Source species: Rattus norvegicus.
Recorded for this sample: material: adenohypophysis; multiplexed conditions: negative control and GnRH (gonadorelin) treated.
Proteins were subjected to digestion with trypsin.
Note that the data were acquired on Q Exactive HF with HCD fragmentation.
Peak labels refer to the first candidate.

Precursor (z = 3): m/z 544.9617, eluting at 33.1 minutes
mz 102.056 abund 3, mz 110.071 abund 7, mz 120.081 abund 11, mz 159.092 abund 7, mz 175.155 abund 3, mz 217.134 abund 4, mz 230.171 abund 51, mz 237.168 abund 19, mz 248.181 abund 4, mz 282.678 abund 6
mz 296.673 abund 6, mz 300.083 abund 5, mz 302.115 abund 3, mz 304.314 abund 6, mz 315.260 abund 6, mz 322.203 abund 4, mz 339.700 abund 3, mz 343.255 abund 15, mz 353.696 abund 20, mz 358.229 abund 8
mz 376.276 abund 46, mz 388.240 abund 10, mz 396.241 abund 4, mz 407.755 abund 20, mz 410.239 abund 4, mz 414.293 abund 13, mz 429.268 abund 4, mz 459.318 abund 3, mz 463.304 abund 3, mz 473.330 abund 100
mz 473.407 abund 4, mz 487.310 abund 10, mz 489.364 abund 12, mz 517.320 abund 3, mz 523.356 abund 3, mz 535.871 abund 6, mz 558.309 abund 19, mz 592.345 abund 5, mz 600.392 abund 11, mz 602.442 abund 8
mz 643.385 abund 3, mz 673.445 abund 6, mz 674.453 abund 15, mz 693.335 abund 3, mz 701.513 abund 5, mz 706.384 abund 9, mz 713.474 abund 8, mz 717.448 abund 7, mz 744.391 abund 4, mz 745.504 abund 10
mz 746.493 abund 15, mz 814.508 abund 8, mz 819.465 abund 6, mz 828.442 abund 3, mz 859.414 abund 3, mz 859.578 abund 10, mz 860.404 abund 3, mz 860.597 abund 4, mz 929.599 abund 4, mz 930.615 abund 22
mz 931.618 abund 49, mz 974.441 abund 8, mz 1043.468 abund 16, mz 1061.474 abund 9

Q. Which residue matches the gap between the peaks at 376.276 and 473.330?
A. The gap amounts to 97.054; the matching residue is proline (P) at residue mass 97.053.

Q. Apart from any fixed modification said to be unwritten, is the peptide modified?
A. The answer is yes: a TMT 6/10/11-plex tag on the N-terminus and a TMT 6/10/11-plex tag on K10.

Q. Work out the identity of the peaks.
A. 376.28 -> y1, 473.33 -> y2, 237.17 -> y2 2+, 358.23 -> b1, 429.27 -> b2, 558.31 -> b3, 744.39 -> b4, 859.41 -> b5, 974.44 -> b6, 1061.47 -> b7, 1043.47 -> b7-H2O, 102.06 -> imm. E, 159.09 -> imm. W, 230.17 -> cleaved tag

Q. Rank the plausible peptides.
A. [+229.1629]-QAEWDDSVPK[+229.1629] [confident, 99%]

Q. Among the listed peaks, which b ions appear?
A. b1, b2, b3, b4, b5, b6 and b7.